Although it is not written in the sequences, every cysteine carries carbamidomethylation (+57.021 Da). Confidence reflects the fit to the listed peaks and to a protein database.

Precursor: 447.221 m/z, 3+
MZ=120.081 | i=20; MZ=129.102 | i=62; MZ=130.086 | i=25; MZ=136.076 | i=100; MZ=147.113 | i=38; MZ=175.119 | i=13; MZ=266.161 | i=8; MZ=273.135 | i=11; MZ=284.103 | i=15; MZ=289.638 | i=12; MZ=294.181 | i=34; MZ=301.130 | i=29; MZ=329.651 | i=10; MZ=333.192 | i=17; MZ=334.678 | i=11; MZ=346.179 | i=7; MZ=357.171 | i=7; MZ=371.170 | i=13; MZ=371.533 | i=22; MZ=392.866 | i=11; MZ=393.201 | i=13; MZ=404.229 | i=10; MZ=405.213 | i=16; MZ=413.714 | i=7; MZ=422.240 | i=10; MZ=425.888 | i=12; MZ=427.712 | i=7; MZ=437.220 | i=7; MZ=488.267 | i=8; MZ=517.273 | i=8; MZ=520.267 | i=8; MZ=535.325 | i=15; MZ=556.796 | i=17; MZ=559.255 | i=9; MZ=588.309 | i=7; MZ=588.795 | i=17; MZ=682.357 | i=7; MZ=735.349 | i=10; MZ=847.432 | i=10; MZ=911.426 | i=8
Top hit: YHKNDM(ox)LQFK
Confidence in the match: 0.99
Explained intensity: 74%
Order not shown by the fragments: N4-D5
Labelled peaks: 136.08 [immonium Y], 129.10 [y1-H2O], 147.11 [y1], 294.18 [y2], 301.13 [b2], 130.09 [y1-NH3], 120.08 [immonium F], 588.80 [y9^2], 556.80 [y9-CH4SO^2], 405.21 [y3-NH3], 535.33 [y4], 393.20 [y9^3+i], 425.89 [parent-CH4SO^3], 273.14 [a2], 392.87 [y9^3], 422.24 [y3], 404.23 [y3-H2O], 847.43 [y7-CH4SO], 329.65 [b5^2], 520.27 [y8^2], 266.16 [internal HK], 488.27 [y8-CH4SO^2], 911.43 [y7], 682.36 [y5]

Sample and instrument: Organism: Homo sapiens. Conditions of this sample: clinical group: histologically normal; time: fetal; material: gut; extract: basic reversed-phase peptide fractionation; method: basic reversed-phase fractionation, LTQ Orbitrap Elite; fraction: 09. The proteins underwent trypsin digestion. Fragmentation by HCD.